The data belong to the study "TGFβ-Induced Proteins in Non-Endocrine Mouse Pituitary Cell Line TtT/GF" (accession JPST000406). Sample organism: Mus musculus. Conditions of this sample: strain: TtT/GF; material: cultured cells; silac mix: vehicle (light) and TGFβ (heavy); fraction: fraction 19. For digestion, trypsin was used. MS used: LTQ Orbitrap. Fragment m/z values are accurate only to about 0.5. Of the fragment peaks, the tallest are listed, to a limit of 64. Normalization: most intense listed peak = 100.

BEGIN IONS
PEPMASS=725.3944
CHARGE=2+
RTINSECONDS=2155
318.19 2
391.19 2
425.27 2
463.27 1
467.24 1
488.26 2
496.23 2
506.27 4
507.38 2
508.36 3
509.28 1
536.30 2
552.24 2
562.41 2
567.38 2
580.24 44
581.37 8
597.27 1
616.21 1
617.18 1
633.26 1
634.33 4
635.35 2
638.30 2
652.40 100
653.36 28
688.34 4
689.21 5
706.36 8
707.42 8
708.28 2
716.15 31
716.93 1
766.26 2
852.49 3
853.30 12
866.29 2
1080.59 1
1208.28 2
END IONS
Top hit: QLQNISQAAASGGAK[Label:13C(6)]
How sure: 99%
Modifications: a heavy SILAC label on K15; Calculated mass: 1448.7679 Da; Precursor error: +4.4 ppm; Share of listed intensity explained: 65%; Protein: Cytoplasmic dynein 1 heavy chain 1 (Dync1h1, Q9JHU4); Position in protein: 4486-4500; Organism: Mus musculus; Observed mass: 1448.774 Da
Peak identities: 496.23: y6, 853.30: y10, 652.40: y14-H2O++, 580.24: b5-NH3, 716.15: precursor-H2O++, 581.37: b5-NH3 13C